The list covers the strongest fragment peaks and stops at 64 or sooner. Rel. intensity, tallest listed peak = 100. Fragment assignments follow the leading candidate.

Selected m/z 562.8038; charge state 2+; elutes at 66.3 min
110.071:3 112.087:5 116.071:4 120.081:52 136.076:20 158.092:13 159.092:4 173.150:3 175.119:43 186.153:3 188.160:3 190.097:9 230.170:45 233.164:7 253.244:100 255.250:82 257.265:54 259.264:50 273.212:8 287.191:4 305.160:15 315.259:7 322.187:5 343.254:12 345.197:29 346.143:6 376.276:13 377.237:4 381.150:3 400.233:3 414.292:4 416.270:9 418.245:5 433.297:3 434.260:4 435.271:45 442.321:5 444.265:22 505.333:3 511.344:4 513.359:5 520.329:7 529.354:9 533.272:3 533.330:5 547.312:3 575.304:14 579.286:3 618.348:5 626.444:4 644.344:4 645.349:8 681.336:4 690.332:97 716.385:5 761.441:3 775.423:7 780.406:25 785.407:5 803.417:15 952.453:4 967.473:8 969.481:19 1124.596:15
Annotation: y1 = 175.12, y2 = 322.19, y3 = 435.27, y5 = 681.34, y6 = 780.41, b1 = 345.20, b2 = 444.27, b3 = 575.30, b4 = 690.33, b5 = 803.42, y1-NH3 = 158.09, y2-NH3 = 305.16, y3-NH3 = 418.25, y4-NH3 = 533.27, b5-H2O = 785.41, a2 = 416.27, a3 = 547.31, a5 = 775.42, p = 1124.60, int(VMD) = 346.14, Imm-R-NH3 = 112.09, Imm-F = 120.08, cleaved tag = 230.17
Match: (+229.16)-DVMDLFR
Est. probability: 99%
Chemical formula: C47[13C]4H82N11[15N]O14S; Precursor mass error: +2.8 ppm; Intensity explained: 49%; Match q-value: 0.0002; Observed mass: 1123.593 Da; Order not shown by the fragments: none

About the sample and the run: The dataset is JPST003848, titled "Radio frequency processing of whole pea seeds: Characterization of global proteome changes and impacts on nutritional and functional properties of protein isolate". Sample source (organism): Lathyrus oleraceus subsp. oleraceus. The digesting enzyme was trypsin. Run on Q Exactive.